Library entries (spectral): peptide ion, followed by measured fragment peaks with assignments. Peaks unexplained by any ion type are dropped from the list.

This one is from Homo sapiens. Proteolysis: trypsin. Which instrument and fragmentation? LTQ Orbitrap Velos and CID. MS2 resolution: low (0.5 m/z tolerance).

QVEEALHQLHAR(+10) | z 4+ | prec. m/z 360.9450
211.07 17 b2-NH3
256.30 40 y2
319.50 53 y8^3
386.26 100 y6^2
393.38 44 y3
442.73 35 y7^2
459.46 18 b8-H2O^2
468.22 38 b8^2 or b4-H2O
478.38 34 y8^2
506.29 23 y4
634.43 23 y5
Estimated probability: 0.99

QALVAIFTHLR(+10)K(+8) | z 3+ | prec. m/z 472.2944
410.35 34 y6^2
420.94 50 b11^3
434.25 25 y3
502.11 100 y8^2
551.83 59 y9^2
571.27 19 y4
608.50 49 y10^2
672.33 21 y5
Estimated probability: 0.99

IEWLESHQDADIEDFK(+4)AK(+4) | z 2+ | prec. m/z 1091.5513
501.31 42 y4
858.43 66 y7
859.52 36 y7 M+1
877.44 43 y15^2
895.43 36 b7
970.57 82 y16^2
1016.39 31 b17^2
1023.28 42 b8
1044.46 59 y9
1138.45 66 b9
1139.46 38 b9 M+1
1159.50 56 y10
1160.50 42 y10 M+1
1324.40 100 b11
1325.46 88 b11 M+1
1424.59 45 y12
1437.51 54 b12
1438.52 38 b12 M+1
1511.66 58 y13
1512.60 58 y13 M+1
1566.60 33 b13
1567.58 36 b13 M+1
1681.65 83 b14
1682.66 63 b14 M+1
1828.63 33 b15
1829.75 43 b15 M+1
Estimated probability: 0.99

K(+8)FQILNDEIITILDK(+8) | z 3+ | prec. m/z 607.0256
383.25 11 y3
412.38 10 y7^2
496.26 14 y4
498.60 12 b8^2
525.25 17 b4
555.46 10 b9^2
638.38 13 b5
662.46 8 b11^2
710.37 100 y6
711.41 27 y6 M+1
719.13 8 b12^2
752.54 8 b6
775.60 15 b13^2
823.49 19 y7
824.48 6 y7 M+1
996.45 18 b8
997.44 9 b8 M+1
1109.45 9 b9
Estimated probability: 0.99